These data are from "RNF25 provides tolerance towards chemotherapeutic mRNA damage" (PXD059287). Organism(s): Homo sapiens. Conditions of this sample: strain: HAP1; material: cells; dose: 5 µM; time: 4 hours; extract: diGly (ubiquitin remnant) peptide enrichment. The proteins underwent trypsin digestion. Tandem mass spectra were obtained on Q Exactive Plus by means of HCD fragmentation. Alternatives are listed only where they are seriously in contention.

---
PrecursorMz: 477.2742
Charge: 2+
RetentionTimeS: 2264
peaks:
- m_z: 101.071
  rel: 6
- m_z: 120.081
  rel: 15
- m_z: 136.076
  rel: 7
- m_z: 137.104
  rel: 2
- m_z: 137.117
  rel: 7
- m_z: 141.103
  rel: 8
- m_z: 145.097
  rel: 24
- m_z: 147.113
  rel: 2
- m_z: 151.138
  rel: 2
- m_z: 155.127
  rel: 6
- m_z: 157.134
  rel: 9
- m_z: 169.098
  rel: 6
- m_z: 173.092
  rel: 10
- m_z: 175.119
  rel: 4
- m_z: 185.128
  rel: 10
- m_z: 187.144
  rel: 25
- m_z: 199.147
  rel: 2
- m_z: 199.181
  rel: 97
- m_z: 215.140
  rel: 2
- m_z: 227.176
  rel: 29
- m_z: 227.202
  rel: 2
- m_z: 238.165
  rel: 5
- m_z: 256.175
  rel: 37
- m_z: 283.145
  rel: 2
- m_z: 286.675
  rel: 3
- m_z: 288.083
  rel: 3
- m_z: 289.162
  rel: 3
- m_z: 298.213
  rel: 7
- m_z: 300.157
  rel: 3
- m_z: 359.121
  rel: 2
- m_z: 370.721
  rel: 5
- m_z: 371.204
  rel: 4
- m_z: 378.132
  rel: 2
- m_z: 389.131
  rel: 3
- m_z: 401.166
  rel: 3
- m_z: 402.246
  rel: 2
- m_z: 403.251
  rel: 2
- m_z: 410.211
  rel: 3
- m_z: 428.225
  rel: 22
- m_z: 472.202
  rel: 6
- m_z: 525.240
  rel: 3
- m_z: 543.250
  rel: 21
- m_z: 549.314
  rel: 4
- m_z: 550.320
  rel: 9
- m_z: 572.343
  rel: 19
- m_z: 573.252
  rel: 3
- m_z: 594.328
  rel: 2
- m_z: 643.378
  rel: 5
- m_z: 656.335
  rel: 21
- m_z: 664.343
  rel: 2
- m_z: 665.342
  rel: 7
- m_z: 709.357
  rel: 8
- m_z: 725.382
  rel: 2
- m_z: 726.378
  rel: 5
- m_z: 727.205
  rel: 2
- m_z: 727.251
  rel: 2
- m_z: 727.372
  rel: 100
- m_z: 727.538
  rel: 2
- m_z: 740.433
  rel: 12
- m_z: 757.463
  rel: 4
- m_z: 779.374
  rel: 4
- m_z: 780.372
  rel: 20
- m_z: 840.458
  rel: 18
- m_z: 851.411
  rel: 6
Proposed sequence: IIALDGDTK[Label:13C(6)15N(2)]
Conf.: firm, 99%
PTMs: a heavy SILAC label on K9
Molecular formula: C35[13C]6H72N8[15N]2O15
Monoisotopic mass: 952.5321 Da
Precursor error: +1.9 ppm
Explained intensity: 62%
Cleavages seen: 8 of 8
Source protein: Transketolase (TKT, P29401)
Protein positions: 335-343
Protein's organism: Homo sapiens
Order not fixed by the main ion series: none
Peak identities: [(137.117, "y1-18"), (155.127, "y1"), (157.134, "internal IA-28"), (185.128, "internal IA"), (199.181, "a2"), (227.176, "b2"), (238.165, "y2-18"), (256.175, "y2"), (288.083, "internal DGD"), (298.213, "b3"), (300.157, "internal ALD"), (371.204, "y3"), (389.131, "internal DGDT"), (401.166, "internal LDGD"), (410.211, "y4-18"), (428.225, "y4"), (525.240, "y5-18"), (543.250, "y5"), (656.335, "y6"), (709.357, "y7-18"), (727.372, "y7"), (840.458, "y8")]